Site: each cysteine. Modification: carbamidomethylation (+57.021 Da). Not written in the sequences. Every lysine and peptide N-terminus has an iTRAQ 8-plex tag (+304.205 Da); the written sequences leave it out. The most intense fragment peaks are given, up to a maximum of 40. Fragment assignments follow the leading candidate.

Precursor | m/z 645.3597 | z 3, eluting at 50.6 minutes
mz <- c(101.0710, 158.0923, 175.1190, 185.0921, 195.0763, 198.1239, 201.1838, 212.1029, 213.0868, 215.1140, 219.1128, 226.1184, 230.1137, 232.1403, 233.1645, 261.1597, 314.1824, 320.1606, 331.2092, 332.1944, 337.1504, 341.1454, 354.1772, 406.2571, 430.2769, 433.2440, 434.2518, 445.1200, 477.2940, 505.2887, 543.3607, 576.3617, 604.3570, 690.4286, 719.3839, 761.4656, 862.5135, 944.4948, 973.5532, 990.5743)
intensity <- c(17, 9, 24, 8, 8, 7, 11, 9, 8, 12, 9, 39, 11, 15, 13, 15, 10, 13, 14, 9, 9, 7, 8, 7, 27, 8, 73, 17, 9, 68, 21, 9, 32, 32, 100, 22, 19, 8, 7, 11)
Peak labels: 175.1190 -> y1 +R, 232.1403 -> y2 +G, 331.2092 -> y3 +V, 430.2769 -> y4 +V, 543.3607 -> y5 +I, 690.4286 -> y6 +F, 761.4656 -> y7 +A, 862.5135 -> y8 +T, 990.5743 -> y9 +Q, 434.2518 -> b1 +E, 505.2887 -> b2 +A, 604.3570 -> b3 +V, 719.3839 -> b4 +D, 944.4948 -> b6 +PQ, 158.0923 -> y1-NH3, 215.1140 -> y2-NH3, 314.1824 -> y3-NH3, 973.5532 -> y9-NH3, 406.2571 -> a1, 477.2940 -> a2, 576.3617 -> a3, 185.0921 -> internal DP-CO, 198.1239 -> internal PQ-CO, 212.1029 -> internal QT-H2O, 213.0868 -> internal DP, 219.1128 -> internal AF, 226.1184 -> internal PQ, 230.1137 -> internal QT, 233.1645 -> internal FI-CO, 261.1597 -> internal FI, 320.1606 -> internal TAF, 332.1944 -> internal AFI, 341.1454 -> internal DPQ, 354.1772 -> internal PQQ, 433.2440 -> internal TAFI, 101.0710 -> Q immonium
Putative IDs: {"EAVDPQQTAFIVVGR": "99%"}
Mods: only the fixed ones | Formula: C79[13C]7H140N23[15N]O26 | Matched intensity: 94% | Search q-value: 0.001 | Protein: Phosphoacetylglucosamine mutase (Pgm3, A6I1U8) | Protein positions: 113-127 | Neutral mass: 1933.057 Da | Residues whose order the peaks leave open: P5-Q6

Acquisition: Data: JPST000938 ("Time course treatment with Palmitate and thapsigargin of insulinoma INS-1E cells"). The biological source of the sample is Rattus rattus. The peptides result from digestion with trypsin. MS/MS on LTQ Orbitrap Velos, fragmentation by HCD.